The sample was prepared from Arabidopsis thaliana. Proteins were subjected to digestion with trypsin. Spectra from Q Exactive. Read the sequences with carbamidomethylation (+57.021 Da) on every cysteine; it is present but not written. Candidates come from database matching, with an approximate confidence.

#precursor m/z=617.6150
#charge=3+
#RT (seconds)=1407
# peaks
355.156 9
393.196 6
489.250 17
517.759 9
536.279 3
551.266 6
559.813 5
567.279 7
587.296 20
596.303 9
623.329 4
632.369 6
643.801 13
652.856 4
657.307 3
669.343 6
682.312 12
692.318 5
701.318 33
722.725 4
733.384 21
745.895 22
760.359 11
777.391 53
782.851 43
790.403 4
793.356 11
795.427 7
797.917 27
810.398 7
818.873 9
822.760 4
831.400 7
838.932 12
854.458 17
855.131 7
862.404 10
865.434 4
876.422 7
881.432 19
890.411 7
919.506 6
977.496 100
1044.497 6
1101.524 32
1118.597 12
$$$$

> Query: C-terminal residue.
The residue is lysine (K).

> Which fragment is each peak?
| m/z | ion |
|---|---|
| 567.279 | y5+ |
| 682.312 | y6+ +D |
| 810.398 | y7+ +K |
| 881.432 | y8+ +A |
| 1044.497 | y9+ +Y |
| 1101.524 | y10+ +G |
| 551.266 | y10++ |
| 643.801 | y12++ +NA |
| 701.318 | y13++ +D |
| 782.851 | y14++ +Y |
| 890.411 | y17++ +GSA |
| 692.318 | y13-H2O++ |

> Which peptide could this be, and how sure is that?
AGSAYDNAGYAKDFASDK
Confidence in the match: 0.99

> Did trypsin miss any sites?
Number missed: 1, directly after K12.